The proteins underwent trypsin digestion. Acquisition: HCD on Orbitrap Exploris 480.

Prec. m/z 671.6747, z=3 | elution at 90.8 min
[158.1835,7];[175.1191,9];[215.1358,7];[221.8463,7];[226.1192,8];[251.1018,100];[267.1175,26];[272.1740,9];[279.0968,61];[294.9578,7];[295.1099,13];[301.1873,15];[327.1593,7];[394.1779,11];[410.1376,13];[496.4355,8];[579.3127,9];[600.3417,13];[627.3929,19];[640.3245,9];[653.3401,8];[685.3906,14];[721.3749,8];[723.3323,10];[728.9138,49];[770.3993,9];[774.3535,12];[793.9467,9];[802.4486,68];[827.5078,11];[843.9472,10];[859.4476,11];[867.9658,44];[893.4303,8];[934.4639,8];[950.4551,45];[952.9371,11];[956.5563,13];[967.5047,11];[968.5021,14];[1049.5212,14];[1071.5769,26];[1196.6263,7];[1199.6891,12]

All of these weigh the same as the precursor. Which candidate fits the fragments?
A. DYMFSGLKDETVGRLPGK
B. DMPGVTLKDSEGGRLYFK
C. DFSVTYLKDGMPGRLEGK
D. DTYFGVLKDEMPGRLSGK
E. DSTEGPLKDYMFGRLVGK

Answer: A

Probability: 0.99
Assignments: 251.1018 -> a2 | 802.4486 -> y15++ | 279.0968 -> b2 | 728.9138 -> y14++ | 867.9658 -> y16++ | 1071.5769 -> y10 | 627.3929 -> y6 | 301.1873 -> y3 | 685.3906 -> y13++ | 600.3417 -> y11++ | 956.5563 -> y9 | 410.1376 -> b3 | 1199.6891 -> y11 | 827.5078 -> y8 | 859.4476 -> y16-NH3++
Likely also present: M(ox)FVGGLSWDTSK/2 at m/z 672.32, with 295.1099 -> b2 | 394.1779 -> b3 | 723.3323 -> y6 | 950.4551 -> y9 | 1049.5212 -> y10